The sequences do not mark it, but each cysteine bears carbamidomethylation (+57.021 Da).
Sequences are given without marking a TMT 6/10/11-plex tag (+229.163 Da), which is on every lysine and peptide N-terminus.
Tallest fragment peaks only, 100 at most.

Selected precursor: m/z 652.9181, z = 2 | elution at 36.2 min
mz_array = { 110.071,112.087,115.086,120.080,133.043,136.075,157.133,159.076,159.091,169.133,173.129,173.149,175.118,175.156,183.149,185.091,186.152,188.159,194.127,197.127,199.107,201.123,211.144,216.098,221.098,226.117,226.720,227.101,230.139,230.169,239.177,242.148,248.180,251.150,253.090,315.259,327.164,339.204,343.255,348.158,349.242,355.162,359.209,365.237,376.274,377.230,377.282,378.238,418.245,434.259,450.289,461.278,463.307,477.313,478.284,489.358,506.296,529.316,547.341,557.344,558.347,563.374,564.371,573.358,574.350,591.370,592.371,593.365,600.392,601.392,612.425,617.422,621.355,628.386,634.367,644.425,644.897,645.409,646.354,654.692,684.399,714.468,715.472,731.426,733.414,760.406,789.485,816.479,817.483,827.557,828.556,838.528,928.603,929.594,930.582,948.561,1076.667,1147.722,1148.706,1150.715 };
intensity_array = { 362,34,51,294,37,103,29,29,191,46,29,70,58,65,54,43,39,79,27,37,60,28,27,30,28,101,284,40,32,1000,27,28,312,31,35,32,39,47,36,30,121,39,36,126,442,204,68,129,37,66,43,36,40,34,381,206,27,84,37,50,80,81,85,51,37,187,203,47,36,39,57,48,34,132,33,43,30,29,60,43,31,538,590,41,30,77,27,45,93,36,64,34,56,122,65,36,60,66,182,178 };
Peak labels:
- intact tag, 230.169
- y4, 714.468
- y1, 376.274
- b2, 478.284
- F immonium, 120.080
- y2, 489.358
- b1, 377.230
- b3, 591.370
- a1, 349.242
- a3, 563.374
- y1 13C, 377.282
- y6, 928.603
- b3-H2O, 573.358
- y3, 617.422
- LPQ internal, 339.204
- b5, 816.479
- a2, 450.289
- y3-NH3, 600.392
- y5, 827.557
Suggested sequence: FTLPQLK, high, 99%
Modified residues: only the fixed ones
Calculated mass: 1303.8270 Da
Error: -4.1 ppm
Share of listed intensity explained: 39%
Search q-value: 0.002
Neutral mass: 1303.822 Da
Stretches of unproven order: none

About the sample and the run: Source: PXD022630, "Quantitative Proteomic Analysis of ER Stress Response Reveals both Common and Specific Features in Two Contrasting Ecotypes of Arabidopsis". This one is from Arabidopsis thaliana. Experimental condition: material: whole seedlings. The peptides come from proteins digested with trypsin. These are HCD spectra acquired on Q Exactive.